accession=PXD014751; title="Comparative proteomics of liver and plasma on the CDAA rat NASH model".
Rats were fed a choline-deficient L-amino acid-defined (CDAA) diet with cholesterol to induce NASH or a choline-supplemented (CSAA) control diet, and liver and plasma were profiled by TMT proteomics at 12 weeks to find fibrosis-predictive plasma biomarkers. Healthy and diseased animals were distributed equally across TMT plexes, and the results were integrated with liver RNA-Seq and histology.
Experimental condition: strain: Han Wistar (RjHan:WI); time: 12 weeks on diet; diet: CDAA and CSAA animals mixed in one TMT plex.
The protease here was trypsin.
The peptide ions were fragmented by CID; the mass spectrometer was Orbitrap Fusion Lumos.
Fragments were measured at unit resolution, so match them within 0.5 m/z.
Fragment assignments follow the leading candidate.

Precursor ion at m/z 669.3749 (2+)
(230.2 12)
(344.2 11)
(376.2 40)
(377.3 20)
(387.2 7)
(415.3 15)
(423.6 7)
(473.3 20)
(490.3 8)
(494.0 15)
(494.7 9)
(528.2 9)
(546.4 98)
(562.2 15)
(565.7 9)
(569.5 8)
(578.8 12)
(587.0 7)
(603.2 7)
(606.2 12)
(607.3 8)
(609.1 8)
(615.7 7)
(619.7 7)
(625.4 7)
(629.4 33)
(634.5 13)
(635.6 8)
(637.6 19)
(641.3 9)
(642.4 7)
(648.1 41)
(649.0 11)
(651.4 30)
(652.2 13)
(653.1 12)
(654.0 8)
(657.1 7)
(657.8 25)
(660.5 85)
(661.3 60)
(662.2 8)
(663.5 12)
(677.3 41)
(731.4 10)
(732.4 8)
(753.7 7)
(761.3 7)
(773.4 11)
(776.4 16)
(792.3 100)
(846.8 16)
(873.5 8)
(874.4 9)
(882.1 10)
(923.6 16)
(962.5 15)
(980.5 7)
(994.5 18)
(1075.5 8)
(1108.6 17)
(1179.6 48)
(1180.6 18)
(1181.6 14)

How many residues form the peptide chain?
8 amino acid residues.

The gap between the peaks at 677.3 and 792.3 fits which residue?
Between the peaks lies a gap of 115.0, matching aspartate (D), for which the residue mass is 115.0.

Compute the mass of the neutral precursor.
The m/z less the proton mass (1.00728), all multiplied by 2, is 1336.735 Da.

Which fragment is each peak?
mz,ion
376.2,y1 +K(tmt)
546.4,y3 +GL
776.4,y5 +DD
994.5,y7 +AF
344.2,b1 +(tmt)-N
415.3,b2 +A
562.2,b3 +F
677.3,b4 +D
792.3,b5 +D
962.5,b7 +GL
387.2,a2
660.5,p-H2O++

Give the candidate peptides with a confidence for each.
(tmt)-NAFDDGLK(tmt), probability 0.99